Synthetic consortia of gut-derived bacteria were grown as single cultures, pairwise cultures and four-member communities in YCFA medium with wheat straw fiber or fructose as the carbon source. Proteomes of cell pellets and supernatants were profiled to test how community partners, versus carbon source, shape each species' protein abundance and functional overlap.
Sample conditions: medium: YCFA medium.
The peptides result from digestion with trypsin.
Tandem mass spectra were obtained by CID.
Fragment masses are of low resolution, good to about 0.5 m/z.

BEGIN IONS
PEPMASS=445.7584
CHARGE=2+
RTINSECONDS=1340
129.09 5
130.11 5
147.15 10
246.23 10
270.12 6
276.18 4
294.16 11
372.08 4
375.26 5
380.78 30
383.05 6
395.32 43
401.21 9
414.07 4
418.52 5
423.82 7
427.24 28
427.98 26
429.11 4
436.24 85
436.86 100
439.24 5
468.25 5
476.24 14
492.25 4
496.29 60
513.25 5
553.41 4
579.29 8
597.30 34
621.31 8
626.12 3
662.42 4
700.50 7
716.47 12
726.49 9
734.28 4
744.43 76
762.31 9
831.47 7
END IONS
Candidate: RLPETFK
ID confidence: very strong, 99%
Backbone bonds with an ion: 5 of 6 | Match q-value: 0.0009 | Observed mass: 889.502 Da
Explained peaks:
y1-NH3: 130.11
y1: 147.15
b2: 270.12
y2-H2O: 276.18
y2: 294.16
y3: 395.32
prec-H2O²⁺: 436.86
a4: 468.25
b4: 496.29
b5-H2O: 579.29
b5: 597.30
y5: 621.31
y6-H2O or a6: 716.47
b6-H2O: 726.49
y6: 734.28
b6: 744.43